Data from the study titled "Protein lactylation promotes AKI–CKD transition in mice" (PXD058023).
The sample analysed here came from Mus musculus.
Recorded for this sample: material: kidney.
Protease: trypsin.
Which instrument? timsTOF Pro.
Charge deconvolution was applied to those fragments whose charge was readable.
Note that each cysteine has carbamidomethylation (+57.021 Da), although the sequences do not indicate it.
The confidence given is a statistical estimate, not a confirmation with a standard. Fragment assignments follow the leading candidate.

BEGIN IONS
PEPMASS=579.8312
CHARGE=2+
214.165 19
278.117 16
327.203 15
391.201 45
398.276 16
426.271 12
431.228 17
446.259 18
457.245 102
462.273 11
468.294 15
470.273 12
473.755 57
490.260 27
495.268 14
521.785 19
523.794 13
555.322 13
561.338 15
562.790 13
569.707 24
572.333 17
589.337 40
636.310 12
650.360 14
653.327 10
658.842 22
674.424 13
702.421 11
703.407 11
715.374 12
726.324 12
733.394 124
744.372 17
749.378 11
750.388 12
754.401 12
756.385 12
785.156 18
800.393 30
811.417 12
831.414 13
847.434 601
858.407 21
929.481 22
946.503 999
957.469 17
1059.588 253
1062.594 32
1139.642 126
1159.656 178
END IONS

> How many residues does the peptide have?
Peptide length = 9 residues.

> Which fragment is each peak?
  457.245 y(3) +YFK
  733.394 y(5) +YI
  847.434 y(6) +N
  946.503 y(7) +V
  473.755 y(7)^2
  1059.588 y(8) +L
  426.271 b(4)
  589.337 b(5) +Y
  702.421 b(6) +I
  929.481 y(7)-NH3
  521.785 y(8)-NH3^2
  398.276 a(4)
  561.338 a(5)
  674.424 a(6)
  327.203 internal-LVN

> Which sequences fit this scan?
VLVNYIYFK (prob. 99%)

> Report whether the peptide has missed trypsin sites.
There are none.

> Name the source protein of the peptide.
Serine protease inhibitor A3C (Serpina3c, P29621), residues 204 to 212 (not unique: other genes encoding it, 7).

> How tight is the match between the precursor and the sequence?
The theoretical value, m/z 579.8315, yields a relative error of -0.5 ppm.